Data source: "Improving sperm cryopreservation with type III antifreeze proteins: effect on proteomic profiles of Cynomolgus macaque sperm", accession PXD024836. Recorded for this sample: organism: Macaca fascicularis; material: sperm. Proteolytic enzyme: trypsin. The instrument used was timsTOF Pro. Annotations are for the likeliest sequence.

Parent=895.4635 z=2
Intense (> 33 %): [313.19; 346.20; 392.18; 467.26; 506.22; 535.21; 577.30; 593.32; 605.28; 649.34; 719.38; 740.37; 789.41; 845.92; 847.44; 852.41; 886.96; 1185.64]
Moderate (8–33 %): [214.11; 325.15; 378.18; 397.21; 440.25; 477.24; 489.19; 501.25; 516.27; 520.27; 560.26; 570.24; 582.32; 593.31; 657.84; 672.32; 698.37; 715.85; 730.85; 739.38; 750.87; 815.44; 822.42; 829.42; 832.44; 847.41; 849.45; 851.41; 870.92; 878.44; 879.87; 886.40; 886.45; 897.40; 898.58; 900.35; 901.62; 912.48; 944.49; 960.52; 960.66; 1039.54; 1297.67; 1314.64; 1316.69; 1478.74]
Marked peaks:
214.11: b2
313.19: b3
346.20: y3
392.18: internal VYE
467.26: internal PQLQ
506.22: internal NVYE
577.30: a5
582.32: y5
593.32: y10^2
605.28: b5
649.34: y11-NH3^2
657.84: y11^2
719.38: y6
730.85: y12-NH3^2
739.38: y12^2
822.42: b14^2
845.92: y14^2
847.44: y7
886.45: parent-H2O^2
886.96: parent-NH3^2
960.52: y8
1185.64: y10
1297.67: y11-NH3
Candidate peptides:
1) VNVYEPQLQHHVAQK - secure
Modified residues: none | Elemental formula: C80H124N24O23 | Calculated monoisotopic mass: 1788.9271 Da | Bond coverage: 11 of 14 | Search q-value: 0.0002 | Measured neutral mass: 1788.912 Da | Residues the ladder does not order: P6-Q7, H11-V12, A13-Q14